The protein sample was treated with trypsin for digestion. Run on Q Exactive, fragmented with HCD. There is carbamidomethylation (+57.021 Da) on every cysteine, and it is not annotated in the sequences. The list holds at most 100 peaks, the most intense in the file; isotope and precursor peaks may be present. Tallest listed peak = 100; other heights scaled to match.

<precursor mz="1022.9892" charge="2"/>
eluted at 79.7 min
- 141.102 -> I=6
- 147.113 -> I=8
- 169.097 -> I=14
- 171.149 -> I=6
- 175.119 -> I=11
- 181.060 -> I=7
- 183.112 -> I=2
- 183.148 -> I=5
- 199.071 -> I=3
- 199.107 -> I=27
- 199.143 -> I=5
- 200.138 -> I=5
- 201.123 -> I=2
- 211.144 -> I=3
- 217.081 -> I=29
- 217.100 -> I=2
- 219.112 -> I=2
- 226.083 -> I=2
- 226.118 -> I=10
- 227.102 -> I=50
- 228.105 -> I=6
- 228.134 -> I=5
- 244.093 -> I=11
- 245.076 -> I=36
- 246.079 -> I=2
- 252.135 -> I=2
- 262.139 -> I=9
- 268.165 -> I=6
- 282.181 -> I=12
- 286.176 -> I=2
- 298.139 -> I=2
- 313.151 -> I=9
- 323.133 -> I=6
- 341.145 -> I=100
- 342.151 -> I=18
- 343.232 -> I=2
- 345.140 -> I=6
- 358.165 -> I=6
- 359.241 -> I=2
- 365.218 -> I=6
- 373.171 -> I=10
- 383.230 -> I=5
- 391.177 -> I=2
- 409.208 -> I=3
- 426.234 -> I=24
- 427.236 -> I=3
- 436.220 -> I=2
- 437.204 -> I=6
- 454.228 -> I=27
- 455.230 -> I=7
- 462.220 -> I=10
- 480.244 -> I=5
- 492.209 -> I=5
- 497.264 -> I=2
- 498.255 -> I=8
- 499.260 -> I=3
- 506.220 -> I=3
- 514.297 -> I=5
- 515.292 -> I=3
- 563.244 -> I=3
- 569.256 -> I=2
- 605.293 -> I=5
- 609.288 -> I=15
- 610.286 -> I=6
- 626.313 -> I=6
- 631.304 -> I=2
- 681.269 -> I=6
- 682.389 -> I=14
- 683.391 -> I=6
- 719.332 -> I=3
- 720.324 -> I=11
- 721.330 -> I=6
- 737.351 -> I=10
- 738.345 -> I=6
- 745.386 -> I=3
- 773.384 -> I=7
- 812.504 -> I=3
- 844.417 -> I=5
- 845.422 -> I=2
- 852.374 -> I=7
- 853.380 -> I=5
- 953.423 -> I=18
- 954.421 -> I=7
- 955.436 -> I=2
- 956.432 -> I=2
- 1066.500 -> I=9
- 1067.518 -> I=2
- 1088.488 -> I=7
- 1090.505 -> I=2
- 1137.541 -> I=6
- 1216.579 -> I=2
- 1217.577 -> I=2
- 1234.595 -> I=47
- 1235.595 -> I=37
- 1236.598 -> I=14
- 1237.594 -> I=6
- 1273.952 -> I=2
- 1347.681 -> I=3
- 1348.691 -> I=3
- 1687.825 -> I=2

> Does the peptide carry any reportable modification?
No, none.

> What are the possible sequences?
DEIPENLPAITDQFAEDK (confidence 99%)

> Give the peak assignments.
int. PEN (341.145), y11 (1234.595), y11+i (1235.595), b2 (245.076), a2 (217.081), int. IPEN (454.228), y8 (953.423), int. PEN+i (342.151), y5 (609.288), y11+2i (1236.598), int. LPA (282.181), y6-NH3 (720.324), y6 (737.351), y4 (462.220), y3-H2O (373.171), y2 (262.139), y9 (1066.500), y1 (147.113), int. PAITD (498.255), y7 (852.374), int. IPEN+i (455.230), y8+i (954.421), y6-NH3+i (721.330), b6-NH3 (681.269), b3 (358.165), y10 (1137.541), int. TDQ (345.140), int. PAITDQ (626.313), int. AIT-H2O (268.165), y11+3i (1237.594), int. PEN-H2O (323.133), b4-H2O (437.204), int. TDQF (492.209), y7+i (853.380), int. PAIT (383.230), y15^2 (844.417), y6-H2O (719.332), y12+i (1348.691), int. PAITD+i (499.260), y12 (1347.681), y11-NH3 (1217.577), y15 (1687.825), b2+i (246.079), y11-H2O (1216.579), int. AIT (286.176), y3 (391.177)

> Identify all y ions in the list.
y1, y2, y3, y4, y5, y6, y7, y8, y9, y10, y11, y12 and y15.

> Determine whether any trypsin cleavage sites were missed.
Zero missed sites.

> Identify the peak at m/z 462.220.
The identity of the m/z 462.220 peak is y4: the last 4 residues (AEDK), charge 1+.

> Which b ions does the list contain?
b2 and b3.